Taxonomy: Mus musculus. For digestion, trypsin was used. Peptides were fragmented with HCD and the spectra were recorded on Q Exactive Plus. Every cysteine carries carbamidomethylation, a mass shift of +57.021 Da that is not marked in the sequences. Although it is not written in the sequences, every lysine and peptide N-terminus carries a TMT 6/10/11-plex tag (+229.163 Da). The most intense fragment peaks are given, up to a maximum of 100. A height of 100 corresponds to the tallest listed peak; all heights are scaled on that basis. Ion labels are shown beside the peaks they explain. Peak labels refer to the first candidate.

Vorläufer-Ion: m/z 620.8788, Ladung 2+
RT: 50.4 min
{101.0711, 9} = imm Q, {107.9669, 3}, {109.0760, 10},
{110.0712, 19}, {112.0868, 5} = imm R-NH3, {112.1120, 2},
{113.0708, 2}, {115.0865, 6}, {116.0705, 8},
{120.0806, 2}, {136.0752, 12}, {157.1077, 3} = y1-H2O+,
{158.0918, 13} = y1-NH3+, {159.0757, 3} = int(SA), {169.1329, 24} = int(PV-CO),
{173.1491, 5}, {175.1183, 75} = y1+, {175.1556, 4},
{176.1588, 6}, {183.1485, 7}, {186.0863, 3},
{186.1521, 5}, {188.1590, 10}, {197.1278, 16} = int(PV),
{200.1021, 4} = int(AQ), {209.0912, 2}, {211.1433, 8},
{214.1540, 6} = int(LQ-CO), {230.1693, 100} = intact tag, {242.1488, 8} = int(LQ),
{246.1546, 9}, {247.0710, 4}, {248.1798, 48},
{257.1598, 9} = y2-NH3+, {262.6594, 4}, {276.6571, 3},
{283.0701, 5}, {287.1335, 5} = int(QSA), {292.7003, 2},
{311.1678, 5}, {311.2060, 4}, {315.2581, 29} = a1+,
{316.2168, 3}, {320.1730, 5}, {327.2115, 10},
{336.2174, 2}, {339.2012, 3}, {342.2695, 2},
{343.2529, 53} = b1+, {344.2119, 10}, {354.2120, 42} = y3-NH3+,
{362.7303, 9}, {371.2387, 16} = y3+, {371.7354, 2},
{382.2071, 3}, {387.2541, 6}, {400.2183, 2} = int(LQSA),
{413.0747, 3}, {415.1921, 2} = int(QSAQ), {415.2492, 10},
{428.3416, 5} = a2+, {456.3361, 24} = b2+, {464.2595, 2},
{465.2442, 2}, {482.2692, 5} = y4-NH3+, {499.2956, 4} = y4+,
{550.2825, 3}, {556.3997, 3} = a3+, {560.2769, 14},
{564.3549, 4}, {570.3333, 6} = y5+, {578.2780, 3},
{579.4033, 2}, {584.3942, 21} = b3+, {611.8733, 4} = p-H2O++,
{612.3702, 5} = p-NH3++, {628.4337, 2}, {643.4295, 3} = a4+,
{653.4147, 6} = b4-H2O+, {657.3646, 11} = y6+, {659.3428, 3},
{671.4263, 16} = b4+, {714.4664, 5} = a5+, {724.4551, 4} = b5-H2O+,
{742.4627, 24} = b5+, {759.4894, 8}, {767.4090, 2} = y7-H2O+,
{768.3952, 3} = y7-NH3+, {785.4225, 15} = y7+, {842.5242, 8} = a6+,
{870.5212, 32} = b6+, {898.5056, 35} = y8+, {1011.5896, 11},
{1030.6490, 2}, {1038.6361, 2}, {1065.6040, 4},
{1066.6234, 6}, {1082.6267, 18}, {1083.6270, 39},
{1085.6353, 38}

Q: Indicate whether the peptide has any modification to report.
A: The answer is no.

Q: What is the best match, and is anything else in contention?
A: LLQSAQPVR
Confidence in the match: near certain, 99%

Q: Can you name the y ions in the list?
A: y1, y3, y4, y5, y6, y7 and y8.